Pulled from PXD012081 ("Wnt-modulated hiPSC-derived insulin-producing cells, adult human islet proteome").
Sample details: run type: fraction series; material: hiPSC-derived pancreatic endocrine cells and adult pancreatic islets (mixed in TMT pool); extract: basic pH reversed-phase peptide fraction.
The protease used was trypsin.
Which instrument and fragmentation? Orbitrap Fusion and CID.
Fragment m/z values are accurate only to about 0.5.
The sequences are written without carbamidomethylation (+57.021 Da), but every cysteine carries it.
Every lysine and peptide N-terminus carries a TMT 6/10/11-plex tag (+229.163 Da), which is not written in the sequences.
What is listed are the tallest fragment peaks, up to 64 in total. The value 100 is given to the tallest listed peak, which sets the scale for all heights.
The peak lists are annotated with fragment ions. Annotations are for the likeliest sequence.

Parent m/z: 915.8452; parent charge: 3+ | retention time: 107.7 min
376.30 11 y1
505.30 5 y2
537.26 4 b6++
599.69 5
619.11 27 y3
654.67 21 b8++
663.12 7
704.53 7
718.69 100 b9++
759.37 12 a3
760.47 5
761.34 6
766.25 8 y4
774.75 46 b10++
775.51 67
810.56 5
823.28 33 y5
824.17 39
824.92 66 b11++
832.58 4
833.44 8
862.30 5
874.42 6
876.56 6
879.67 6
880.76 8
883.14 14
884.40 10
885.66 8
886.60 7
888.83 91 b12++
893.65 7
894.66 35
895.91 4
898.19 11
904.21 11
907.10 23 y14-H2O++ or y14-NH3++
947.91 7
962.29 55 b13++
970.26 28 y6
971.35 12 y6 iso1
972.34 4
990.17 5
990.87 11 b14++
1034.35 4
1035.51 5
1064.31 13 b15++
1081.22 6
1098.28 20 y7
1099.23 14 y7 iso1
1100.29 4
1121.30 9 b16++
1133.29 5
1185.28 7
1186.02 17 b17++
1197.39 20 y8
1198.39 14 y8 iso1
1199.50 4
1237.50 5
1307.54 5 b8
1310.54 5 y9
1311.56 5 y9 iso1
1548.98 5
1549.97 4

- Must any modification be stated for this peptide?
  Yes (oxidation on M15).

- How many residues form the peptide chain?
  It has 18 residues.

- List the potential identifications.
  KVTQSAYAQIVQFGM(ox)NEK (0.99)

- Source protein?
  Mitochondrial inner membrane m-AAA protease component AFG3L2 (AFG3L2, Q9Y4W6), residues 652 to 669.

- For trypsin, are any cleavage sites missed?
  Yes: after K1 (1 in all).

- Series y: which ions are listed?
  y1, y2, y3, y4, y5, y6, y7, y8 and y9.